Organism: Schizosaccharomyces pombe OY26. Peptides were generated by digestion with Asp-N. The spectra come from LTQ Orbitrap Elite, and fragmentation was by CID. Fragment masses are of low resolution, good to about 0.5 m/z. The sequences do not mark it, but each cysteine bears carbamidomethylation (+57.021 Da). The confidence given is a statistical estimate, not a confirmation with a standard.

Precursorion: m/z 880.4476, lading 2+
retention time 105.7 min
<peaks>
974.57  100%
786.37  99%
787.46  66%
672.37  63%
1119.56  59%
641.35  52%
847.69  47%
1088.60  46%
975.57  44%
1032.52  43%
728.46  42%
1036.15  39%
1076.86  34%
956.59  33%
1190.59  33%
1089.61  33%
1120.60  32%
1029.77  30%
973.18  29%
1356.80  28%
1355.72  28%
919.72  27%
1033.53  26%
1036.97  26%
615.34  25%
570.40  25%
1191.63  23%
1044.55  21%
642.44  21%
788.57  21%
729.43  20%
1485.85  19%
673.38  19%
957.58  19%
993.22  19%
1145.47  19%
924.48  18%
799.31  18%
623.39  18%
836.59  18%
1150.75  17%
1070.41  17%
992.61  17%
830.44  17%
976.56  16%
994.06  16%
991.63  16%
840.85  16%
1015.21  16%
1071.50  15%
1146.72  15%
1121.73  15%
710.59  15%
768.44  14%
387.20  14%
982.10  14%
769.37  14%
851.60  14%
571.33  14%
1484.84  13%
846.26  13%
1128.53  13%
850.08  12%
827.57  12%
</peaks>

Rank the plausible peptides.
DAAKALASFVNGPIEEQ
Certainty: confident, 99%

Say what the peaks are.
{"y5": 615.34, "y6": 672.37, "y7": 786.37, "y9": 1032.52, "y10": 1119.56, "y11": 1190.59, "b6": 570.40, "b7": 641.35, "b8": 728.46, "b10": 974.57, "b11": 1088.60, "b14": 1355.72, "b15": 1484.84, "y3-H2O": 387.20, "b7-H2O": 623.39, "b10-H2O": 956.59, "b12-NH3": 1128.53, "b7 M+1": 642.44, "y6 M+1": 673.38, "b8 M+1": 729.43, "y7 M+1": 787.46, "b10-H2O M+1": 957.58, "b10 M+1": 975.57, "y9 M+1": 1033.53, "b11 M+1": 1089.61, "y10 M+1": 1120.60, "y11 M+1": 1191.63}

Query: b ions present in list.
b6, b7, b8, b10, b11, b14 and b15.

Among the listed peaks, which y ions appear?
y5, y6, y7, y9, y10 and y11.

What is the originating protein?
Elongation factor 3 (tef3, O94489), residues 31 to 47.

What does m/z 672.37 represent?
You are looking at y6 at m/z 672.37, which corresponds to the last 6 residues (GPIEEQ), charge 1+.